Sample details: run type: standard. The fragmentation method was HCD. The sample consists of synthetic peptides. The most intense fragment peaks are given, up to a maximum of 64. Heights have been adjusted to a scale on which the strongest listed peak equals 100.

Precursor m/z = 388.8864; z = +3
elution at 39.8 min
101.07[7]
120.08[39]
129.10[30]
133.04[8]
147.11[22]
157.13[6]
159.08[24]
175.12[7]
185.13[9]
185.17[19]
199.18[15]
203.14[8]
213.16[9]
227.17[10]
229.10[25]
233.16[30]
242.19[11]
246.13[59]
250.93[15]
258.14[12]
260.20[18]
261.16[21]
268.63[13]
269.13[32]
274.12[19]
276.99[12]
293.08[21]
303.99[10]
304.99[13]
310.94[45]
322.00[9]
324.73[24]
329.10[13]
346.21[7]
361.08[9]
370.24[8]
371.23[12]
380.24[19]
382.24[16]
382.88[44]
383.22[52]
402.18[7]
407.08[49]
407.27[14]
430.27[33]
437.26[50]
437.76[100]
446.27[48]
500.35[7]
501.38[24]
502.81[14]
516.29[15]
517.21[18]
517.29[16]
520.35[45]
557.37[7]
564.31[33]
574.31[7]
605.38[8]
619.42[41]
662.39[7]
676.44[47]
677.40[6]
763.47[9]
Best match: C[+57.0215]IQDFLKIK (firm)
Modified residues: carbamidomethylation on C1
Theoretical neutral mass: 1163.6373 Da
Precursor mass error: +0.1 ppm
Cleavages seen: 7 of 8
Neutral mass: 1163.637 Da
Order taken from the database: L6-K7
Annotated peaks: 101.07 immonium Q | 120.08 immonium F | 129.10 y1-H2O | 133.04 a1 | 147.11 y1 | 233.16 internal-FL-CO | 242.19 y2-H2O | 246.13 a2 | 260.20 y2 | 261.16 internal-FL | 274.12 b2 | 324.73 y5²⁺ | 382.24 y6²⁺ | 382.88 prec-H2O³⁺ | 383.22 prec-H2O³⁺ 13C | 402.18 b3 | 437.26 y7-H2O²⁺ | 437.76 y7-NH3²⁺ | 446.27 y7²⁺ | 501.38 y4 | 502.81 y8²⁺ | 517.21 b4 | 763.47 y6